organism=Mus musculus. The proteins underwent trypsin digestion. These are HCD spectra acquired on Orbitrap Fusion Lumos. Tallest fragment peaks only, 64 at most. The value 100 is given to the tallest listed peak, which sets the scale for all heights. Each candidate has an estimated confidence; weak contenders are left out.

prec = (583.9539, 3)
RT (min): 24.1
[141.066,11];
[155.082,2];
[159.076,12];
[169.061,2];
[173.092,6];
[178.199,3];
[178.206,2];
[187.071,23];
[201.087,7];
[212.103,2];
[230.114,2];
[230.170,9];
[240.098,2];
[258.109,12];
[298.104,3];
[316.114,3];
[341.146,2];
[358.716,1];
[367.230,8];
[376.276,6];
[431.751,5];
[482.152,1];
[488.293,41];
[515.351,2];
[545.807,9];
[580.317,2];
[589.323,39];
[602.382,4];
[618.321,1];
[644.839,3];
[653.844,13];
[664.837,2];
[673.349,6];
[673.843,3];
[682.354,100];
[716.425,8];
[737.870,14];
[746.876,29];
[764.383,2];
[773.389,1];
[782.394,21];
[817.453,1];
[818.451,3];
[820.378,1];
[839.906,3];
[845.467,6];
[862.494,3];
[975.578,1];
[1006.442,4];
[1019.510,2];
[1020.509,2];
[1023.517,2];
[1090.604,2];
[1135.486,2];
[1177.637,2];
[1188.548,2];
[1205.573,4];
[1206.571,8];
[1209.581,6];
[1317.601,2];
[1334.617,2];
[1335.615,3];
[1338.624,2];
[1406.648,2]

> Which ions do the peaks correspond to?
- 159.076: a2+
- 169.061: b2-H2O+
- 173.092: internal AE-CO
- 187.071: b2+
- 201.087: internal AE
- 230.114: a3+
- 230.170: tag ion
- 240.098: b3-H2O+
- 258.109: b3+
- 298.104: internal DAE-H2O
- 316.114: internal DAE
- 358.716: y4-NH3++
- 367.230: y4++
- 376.276: y1+
- 431.751: y5++
- 488.293: y6++
- 515.351: y2-NH3+
- 545.807: y7++
- 580.317: y8-H2O++
- 589.323: y8++
- 602.382: y3-NH3+
- 644.839: y9-H2O++
- 653.844: y9++
- 673.349: y10-H2O++
- 673.843: y10-NH3++
- 682.354: y10++
- 716.425: y4-NH3+
- 737.870: y11-H2O++
- 746.876: y11++
- 773.389: y12-H2O++
- 782.394: y12++
- 839.906: y13++
- 845.467: y5-NH3+
- 862.494: y5+
- 975.578: y6+
- 1090.604: y7+
- 1177.637: y8+

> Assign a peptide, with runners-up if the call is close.
1. ADAEGESDLENSRK[+229.1629] (0.99)

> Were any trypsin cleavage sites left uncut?
Missed after R13; count 1.